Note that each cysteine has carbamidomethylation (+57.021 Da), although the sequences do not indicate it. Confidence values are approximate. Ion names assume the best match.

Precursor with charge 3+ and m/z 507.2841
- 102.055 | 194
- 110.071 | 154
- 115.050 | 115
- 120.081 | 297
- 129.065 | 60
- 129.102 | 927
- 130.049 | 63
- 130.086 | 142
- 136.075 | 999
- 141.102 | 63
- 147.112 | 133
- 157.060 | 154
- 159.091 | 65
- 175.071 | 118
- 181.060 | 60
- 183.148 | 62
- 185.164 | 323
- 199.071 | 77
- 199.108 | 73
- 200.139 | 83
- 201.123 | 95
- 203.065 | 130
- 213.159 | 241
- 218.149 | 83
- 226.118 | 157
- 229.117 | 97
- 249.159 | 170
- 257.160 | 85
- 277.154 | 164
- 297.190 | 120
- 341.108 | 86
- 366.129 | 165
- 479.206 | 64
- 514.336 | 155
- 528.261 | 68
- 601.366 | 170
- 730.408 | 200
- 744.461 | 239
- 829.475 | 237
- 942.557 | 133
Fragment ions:
  147.112 y1 +K
  218.149 y2 +A
  514.336 y5 +PAK
  601.366 y6 +S
  730.408 y7 +E
  829.475 y8 +V
  942.557 y9 +I
  203.065 b2 +SD
  366.129 b3 +Y
  129.102 y1-H2O
  130.086 y1-NH3
  200.139 y2-H2O
  201.123 y2-NH3
  249.159 y5-NH3++
  175.071 a2
  185.164 int(LV-CO)
  213.159 int(LV)
  229.117 int(VE)
  277.154 int(YL)
  297.190 int(PAK)
  102.055 E immonium
  136.075 Y immonium
Candidate peptides:
  SDYLVIVESPAKAK	very high
Chemical formula: C69H114N16O22; Theoretical neutral mass: 1518.8294 Da; Error: +0.7 ppm; Explained intensity: 72%; Backbone bonds with an ion: 9 of 13; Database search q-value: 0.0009; Protein: DNA topoisomerase 1 (topA, P39814)

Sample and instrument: Sampled organism(s): Bacillus subtilis subsp. subtilis str. 168. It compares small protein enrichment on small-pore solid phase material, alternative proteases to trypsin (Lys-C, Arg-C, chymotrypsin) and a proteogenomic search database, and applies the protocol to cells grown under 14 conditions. Sample conditions: strain: 168 trp+; material: cells (intracellular proteins); extract: Lys-C digest; method: Q Exactive, HCD. Proteolysis was carried out with trypsin. The fragments were produced by HCD.